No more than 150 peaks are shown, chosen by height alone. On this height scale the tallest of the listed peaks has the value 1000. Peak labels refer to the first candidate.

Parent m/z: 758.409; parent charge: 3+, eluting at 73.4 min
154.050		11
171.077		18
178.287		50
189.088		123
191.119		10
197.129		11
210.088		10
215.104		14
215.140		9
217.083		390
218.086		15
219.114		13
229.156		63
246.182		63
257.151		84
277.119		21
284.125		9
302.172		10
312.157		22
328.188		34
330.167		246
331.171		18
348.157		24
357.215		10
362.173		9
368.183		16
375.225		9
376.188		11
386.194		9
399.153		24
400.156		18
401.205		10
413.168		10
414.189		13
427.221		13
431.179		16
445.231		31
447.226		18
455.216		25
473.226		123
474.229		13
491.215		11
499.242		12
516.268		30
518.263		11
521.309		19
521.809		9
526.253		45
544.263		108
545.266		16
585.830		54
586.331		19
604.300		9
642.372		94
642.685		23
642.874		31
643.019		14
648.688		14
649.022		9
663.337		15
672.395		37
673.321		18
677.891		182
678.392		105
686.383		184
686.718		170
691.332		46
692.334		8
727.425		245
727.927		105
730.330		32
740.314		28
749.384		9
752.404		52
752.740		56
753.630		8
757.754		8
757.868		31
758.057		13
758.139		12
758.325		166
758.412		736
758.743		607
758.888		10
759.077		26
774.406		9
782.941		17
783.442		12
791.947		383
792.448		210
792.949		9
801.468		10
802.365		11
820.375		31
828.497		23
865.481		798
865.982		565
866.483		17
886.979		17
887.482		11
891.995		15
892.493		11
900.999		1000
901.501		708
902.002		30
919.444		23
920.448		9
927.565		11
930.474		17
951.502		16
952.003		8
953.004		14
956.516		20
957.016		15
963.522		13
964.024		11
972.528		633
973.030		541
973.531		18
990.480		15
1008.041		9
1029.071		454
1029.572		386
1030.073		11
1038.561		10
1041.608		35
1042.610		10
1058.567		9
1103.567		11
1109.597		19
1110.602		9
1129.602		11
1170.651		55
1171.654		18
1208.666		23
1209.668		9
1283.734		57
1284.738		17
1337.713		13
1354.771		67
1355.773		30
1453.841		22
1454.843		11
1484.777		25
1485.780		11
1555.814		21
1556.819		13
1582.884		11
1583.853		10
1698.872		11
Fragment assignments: 246.182 -> y2 +VK; 375.225 -> y3 +E; 672.395 -> y6 +PTV; 828.497 -> y7 +R; 927.565 -> y8 +V; 1041.608 -> y9 +N; 521.309 -> y9 2+; 1170.651 -> y10 +E; 585.830 -> y10 2+; 1283.734 -> y11 +L; 642.372 -> y11 2+; 1354.771 -> y12 +A; 677.891 -> y12 2+; 1453.841 -> y13 +V; 727.425 -> y13 2+; 1582.884 -> y14 +E; 791.947 -> y14 2+; 865.481 -> y15 2+ +F; 900.999 -> y16 2+ +A; 972.528 -> y17 2+ +E[+14.0157]; 648.688 -> y17 3+; 1029.071 -> y18 2+ +L; 686.383 -> y18 3+; 217.083 -> b2 +SE; 330.167 -> b3 +L; 473.226 -> b4 +E[+14.0157]; 544.263 -> b5 +A; 691.332 -> b6 +F; 820.375 -> b7 +E; 919.444 -> b8 +V; 990.480 -> b9 +A; 1103.567 -> b10 +L; 1698.872 -> b15; 229.156 -> y2-NH3; 357.215 -> y3-H2O; 328.188 -> y6-NH3 2+; 782.941 -> y14-H2O 2+; 891.995 -> y16-H2O 2+; 963.522 -> y17-H2O 2+; 312.157 -> b3-H2O; 455.216 -> b4-H2O; 526.253 -> b5-H2O; 673.321 -> b6-H2O; 802.365 -> b7-H2O; 189.088 -> a2; 302.172 -> a3; 445.231 -> a4; 516.268 -> a5; 663.337 -> a6; 752.404 -> prec-H2O 3+; 758.412 -> prec 3+; 191.119 -> int(AF-CO); 215.104 -> int(E[+14.0157]A); 219.114 -> int(AF); 257.151 -> int(LE[+14.0157]); 277.119 -> int(FE); 348.157 -> int(AFE); 362.173 -> int(E[+14.0157]AF); 368.183 -> int(ELE[+14.0157]-H2O); 376.188 -> int(FEV); 386.194 -> int(ELE[+14.0157]); 427.221 -> int(PTVE); 447.226 -> int(AFEV); 491.215 -> int(E[+14.0157]AFE); 218.086 -> b2 M+1; 331.171 -> b3 M+1; 474.229 -> b4 M+1; 521.809 -> y9 2+ M+1; 545.266 -> b5 M+1; 586.331 -> y10 2+ M+1; 642.874 -> y11 2+ M+1; 649.022 -> y17 3+ M+1; 678.392 -> y12 2+ M+1; 686.718 -> y18 3+ M+1; 692.334 -> b6 M+1; 727.927 -> y13 2+ M+1; 752.740 -> prec-H2O 3+ M+1; 758.743 -> prec 3+ M+1; 759.077 -> prec 3+ M+2; 783.442 -> y14-H2O 2+ M+1; 792.448 -> y14 2+ M+1; 792.949 -> y14 2+ M+2; 865.982 -> y15 2+ M+1; 866.483 -> y15 2+ M+2; 892.493 -> y16-H2O 2+ M+1; 901.501 -> y16 2+ M+1; 902.002 -> y16 2+ M+2; 920.448 -> b8 M+1; 964.024 -> y17-H2O 2+ M+1; 973.030 -> y17 2+ M+1; 973.531 -> y17 2+ M+2; 1029.572 -> y18 2+ M+1; 1030.073 -> y18 2+ M+2; 1042.610 -> y9 M+1; 1171.654 -> y10 M+1; 1284.738 -> y11 M+1; 1355.773 -> y12 M+1; 1454.843 -> y13 M+1
Putative peptide: SELE[+14.0157]AFEVALENVRPTVEVK
Posterior probability: 0.90
Mods: methylation on E4
Molecular formula: C101H165N25O34
Monoisotopic mass: 2272.1951 Da
Intensity explained: 92%
Backbone bonds with an ion: 16 of 19
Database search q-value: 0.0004
From protein: Small ribosomal subunit protein uS7 (rpsG, P66607)
Position in protein: 57-76
Taxon: Escherichia coli
Observed mass: 2272.205 Da

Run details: In terms of species, the sample is from Escherichia coli. Sample conditions: fraction: peptide SEC fraction 7. Digestion was done with trypsin. Precursors were fragmented using HCD; instrument: Orbitrap Fusion Lumos.